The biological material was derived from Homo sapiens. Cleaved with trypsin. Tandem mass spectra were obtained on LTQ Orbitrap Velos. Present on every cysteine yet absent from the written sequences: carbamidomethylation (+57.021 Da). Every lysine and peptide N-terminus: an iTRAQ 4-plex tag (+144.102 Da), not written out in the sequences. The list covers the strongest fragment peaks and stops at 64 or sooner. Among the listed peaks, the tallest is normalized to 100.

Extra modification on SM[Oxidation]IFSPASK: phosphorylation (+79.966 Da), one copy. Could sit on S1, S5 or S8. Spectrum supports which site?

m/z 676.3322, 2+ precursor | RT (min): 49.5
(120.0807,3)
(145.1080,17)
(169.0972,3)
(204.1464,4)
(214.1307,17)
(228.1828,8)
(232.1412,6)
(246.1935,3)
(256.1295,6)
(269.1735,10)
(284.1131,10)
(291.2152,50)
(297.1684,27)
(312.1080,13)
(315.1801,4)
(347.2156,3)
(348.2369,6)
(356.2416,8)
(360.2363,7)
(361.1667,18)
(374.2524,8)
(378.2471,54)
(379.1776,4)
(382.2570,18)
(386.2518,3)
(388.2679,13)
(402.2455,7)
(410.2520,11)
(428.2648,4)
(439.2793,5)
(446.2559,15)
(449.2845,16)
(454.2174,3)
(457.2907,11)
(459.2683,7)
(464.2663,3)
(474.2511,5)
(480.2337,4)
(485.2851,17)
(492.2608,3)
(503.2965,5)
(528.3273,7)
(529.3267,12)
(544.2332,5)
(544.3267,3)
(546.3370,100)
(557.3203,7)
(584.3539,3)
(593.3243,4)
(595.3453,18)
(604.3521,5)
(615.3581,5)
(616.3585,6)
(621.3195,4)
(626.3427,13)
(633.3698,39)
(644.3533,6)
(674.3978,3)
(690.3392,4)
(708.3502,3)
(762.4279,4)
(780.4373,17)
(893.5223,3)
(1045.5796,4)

b1 at 312.1080, y5 at 633.3698 and y6 at 780.4373 can be explained by S1 but not by S5. y2 at 378.2471, y4 at 546.3370 and y5 at 633.3698: consistent with S1, not with S8. S1 is the site: S[Phospho]M[Oxidation]IFSPASK.

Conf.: confident, 99%
Peak annotations: 291.2152 is y1 +K; 378.2471 is y2 +S; 449.2845 is y3 +A; 546.3370 is y4 +P; 633.3698 is y5 +S; 780.4373 is y6 +F; 893.5223 is y7 +I; 312.1080 is b1 +S[Phospho]; 360.2363 is y2-H2O; 528.3273 is y4-H2O; 615.3581 is y5-H2O; 762.4279 is y6-H2O; 361.1667 is b2-H3PO4; 474.2511 is b3-H3PO4; 621.3195 is b4-H3PO4; 708.3502 is b5-H3PO4; 284.1131 is a1; 544.2332 is a3; 169.0972 is PA internal; 256.1295 is SPA internal; 120.0807 is imm F; 145.1080 is whole tag